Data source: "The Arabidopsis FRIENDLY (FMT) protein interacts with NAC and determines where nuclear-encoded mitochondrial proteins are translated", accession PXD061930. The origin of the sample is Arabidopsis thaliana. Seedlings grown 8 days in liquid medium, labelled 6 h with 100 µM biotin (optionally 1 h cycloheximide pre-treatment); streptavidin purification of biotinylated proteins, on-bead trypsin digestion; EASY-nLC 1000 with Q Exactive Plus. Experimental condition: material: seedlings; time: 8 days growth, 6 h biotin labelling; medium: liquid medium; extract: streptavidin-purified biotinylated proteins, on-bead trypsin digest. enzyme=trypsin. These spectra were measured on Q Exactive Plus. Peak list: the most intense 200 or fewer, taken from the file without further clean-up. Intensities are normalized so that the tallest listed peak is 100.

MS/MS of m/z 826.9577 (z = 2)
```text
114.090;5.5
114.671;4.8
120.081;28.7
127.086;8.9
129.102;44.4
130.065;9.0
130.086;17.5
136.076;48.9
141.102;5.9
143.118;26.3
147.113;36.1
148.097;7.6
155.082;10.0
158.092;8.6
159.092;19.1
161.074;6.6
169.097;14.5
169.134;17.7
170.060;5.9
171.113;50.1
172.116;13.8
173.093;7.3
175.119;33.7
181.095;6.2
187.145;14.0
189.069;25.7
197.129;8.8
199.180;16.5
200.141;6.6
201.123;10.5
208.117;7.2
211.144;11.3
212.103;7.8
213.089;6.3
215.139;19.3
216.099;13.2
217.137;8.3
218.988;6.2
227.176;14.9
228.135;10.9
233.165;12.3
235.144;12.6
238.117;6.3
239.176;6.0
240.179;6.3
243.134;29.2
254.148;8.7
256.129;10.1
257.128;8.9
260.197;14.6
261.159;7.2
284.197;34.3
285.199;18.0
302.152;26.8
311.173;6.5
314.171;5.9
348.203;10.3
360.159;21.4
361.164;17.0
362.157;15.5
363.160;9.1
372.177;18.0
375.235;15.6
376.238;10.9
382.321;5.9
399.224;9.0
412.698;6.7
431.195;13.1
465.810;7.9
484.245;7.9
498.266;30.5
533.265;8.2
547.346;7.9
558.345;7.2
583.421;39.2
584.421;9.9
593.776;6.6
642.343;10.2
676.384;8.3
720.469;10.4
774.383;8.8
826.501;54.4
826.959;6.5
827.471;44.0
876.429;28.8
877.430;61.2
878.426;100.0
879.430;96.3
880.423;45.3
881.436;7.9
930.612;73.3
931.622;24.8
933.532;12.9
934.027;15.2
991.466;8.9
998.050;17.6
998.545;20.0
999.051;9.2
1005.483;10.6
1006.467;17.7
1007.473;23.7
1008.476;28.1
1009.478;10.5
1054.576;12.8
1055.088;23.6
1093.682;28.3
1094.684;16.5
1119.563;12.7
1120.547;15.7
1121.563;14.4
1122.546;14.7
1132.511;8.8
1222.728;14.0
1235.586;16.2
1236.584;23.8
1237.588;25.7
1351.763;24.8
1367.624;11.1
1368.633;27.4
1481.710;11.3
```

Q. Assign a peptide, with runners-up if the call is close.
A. GMLEEYPLHPLLLK
Certainty: 0.99

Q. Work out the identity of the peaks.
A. 147.113 y_1 | 260.197 y_2 | 583.421 y_5 | 720.469 y_6 | 930.612 y_8 | 465.810 y_8++ | 1093.682 y_9 | 547.346 y_9++ | 1222.728 y_10 | 1351.763 y_11 | 676.384 y_11++ | 189.069 b_2 | 302.152 b_3 | 431.195 b_4 | 129.102 y_1-H2O | 130.086 y_1-NH3 | 161.074 a_2 | 826.959 precursor++ | 348.203 internal PLH | 372.177 internal LEE | 136.076 immonium Y | 584.421 y_5 13C | 931.622 y_8 13C | 1094.684 y_9 13C

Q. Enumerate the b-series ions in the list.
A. b2, b3 and b4.

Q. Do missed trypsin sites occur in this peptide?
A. None.

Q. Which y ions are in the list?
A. y1, y2, y5, y6, y8, y9, y10 and y11.